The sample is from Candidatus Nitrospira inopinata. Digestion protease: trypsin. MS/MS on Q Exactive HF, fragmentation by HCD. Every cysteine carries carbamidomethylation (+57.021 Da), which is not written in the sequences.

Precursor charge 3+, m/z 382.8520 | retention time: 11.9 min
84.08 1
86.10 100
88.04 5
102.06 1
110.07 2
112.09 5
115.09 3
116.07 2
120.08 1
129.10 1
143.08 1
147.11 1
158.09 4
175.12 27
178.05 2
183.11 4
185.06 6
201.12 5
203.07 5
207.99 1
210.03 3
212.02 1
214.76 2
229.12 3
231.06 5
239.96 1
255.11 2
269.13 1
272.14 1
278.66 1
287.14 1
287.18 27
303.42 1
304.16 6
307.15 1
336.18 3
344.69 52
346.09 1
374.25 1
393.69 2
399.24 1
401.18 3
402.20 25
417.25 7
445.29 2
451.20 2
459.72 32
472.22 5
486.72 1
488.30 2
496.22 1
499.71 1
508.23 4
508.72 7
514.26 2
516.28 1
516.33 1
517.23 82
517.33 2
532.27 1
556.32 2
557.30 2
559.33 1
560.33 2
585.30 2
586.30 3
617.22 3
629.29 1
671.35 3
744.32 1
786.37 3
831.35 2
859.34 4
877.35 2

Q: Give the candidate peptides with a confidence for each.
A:
1. IDDDDRIER	0.99

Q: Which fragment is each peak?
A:
- L/I immonium, 86.10
- D immonium, 88.04
- E immonium, 102.06
- R-NH3 immonium, 112.09
- y1-NH3, 158.09
- y1, 175.12
- a2, 201.12
- int(DD-CO), 203.07
- b2, 229.12
- int(DD), 231.06
- int(DR), 272.14
- y4-NH3++, 278.66
- y2-NH3, 287.14
- y4++, 287.18
- y2, 304.16
- y5-NH3++, 336.18
- y5++, 344.69
- int(DDD), 346.09
- y6-NH3++, 393.69
- y3-H2O, 399.24
- y6++, 402.20
- y3, 417.25
- y7-NH3++, 451.20
- y7++, 459.72
- y8-H2O++, 508.23
- y8-NH3++, 508.72
- int(DRIE), 514.26
- y8++, 517.23
- y4-NH3, 556.32
- y5-NH3, 671.35
- y6-NH3, 786.37

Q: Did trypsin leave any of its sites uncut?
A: Number missed: 1, directly after R6.

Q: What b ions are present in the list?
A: b2.

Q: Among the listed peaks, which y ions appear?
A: y1, y2, y3, y4, y5, y6, y7 and y8.